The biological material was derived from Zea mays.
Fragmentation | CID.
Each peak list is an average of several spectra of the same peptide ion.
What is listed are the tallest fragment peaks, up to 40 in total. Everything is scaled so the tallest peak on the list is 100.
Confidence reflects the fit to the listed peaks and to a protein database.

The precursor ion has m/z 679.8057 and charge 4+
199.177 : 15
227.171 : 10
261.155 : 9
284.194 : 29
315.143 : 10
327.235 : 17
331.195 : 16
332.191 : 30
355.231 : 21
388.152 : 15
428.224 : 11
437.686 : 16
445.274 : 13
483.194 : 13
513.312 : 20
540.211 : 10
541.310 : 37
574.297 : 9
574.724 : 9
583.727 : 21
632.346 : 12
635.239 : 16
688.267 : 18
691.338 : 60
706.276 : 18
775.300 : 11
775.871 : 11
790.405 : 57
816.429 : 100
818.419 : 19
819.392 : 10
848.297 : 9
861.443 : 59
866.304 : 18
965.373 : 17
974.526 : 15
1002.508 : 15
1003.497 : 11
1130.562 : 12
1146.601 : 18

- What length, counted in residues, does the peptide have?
  26 amino acid residues.

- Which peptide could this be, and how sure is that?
  TASC[Carbamidomethyl]GGTAC[Carbamidomethyl]VNSFGDEQLAVDMLANK (confident)

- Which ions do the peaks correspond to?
  261.155 = y2+, 284.194 = int(LAV), 332.191 = y3+, 445.274 = y4+, 635.239 = b7+, 688.267 = b8-H2O+, 691.338 = y6+, 706.276 = b8+, 775.871 = y14++, 790.405 = y7+, 819.392 = y15++, 848.297 = b9-H2O+, 861.443 = y8+, 866.304 = b9+, 965.373 = b10+, 974.526 = y9+